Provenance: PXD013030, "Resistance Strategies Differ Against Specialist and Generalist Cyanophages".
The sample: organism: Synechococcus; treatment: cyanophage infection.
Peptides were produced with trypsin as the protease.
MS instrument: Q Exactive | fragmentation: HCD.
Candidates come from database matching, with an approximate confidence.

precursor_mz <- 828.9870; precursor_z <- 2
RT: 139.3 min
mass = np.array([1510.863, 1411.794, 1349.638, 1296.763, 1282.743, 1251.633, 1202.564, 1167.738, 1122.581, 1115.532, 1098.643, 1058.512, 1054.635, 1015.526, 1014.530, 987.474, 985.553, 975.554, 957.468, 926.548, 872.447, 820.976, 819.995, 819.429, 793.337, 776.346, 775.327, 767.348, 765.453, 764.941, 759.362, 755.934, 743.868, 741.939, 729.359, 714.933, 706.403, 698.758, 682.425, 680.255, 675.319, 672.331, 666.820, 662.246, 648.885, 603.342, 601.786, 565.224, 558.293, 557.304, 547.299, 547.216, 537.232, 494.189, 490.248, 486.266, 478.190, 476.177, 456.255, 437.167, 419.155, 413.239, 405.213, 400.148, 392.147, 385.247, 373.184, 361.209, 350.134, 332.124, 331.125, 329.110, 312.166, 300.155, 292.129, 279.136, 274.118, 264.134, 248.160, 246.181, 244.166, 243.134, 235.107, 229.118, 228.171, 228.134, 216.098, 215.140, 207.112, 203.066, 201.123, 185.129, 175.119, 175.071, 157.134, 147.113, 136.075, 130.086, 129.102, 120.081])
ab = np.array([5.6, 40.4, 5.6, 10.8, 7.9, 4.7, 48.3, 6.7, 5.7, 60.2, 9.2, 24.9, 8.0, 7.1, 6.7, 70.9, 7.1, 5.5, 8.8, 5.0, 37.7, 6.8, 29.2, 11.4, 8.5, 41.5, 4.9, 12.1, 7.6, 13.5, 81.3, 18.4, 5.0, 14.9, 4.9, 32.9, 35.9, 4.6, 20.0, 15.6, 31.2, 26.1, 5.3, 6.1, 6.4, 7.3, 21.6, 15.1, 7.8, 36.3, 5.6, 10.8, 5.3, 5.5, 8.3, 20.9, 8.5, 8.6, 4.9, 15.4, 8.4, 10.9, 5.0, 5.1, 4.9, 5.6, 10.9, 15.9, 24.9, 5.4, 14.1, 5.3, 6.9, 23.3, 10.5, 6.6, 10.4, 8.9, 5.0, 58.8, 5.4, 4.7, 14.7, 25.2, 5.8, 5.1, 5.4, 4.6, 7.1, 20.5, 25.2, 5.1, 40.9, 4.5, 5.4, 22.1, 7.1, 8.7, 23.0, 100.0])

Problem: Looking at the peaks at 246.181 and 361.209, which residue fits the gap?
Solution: Spacing 115.028 -> aspartate (D), residue mass 115.027.

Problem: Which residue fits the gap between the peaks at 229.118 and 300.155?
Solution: Delta = 71.037; match: alanine (A) (residue mass 71.037).

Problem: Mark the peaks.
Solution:
120.081 imm(F)
129.102 y1-H2O
130.086 y1-NH3
147.113 y1
201.123 a2
228.171 y2-H2O
229.118 b2
246.181 y2
300.155 b3
361.209 y3
385.247 a4
413.239 b4
490.248 y4
603.342 y5
648.885 b11²⁺
682.425 b6
706.403 b12²⁺
714.933 y12²⁺
755.934 b13²⁺
926.548 b8
975.554 y8
1054.635 b9
1167.738 b10
1296.763 b11
1411.794 b12
1510.863 b13

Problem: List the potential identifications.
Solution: VEAIIRPFKLEDVK, probability 99%

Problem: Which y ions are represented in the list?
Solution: y1, y2, y3, y4, y5, y8 and y12.

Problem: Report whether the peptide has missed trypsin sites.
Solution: The number of missed sites is 1: after K9.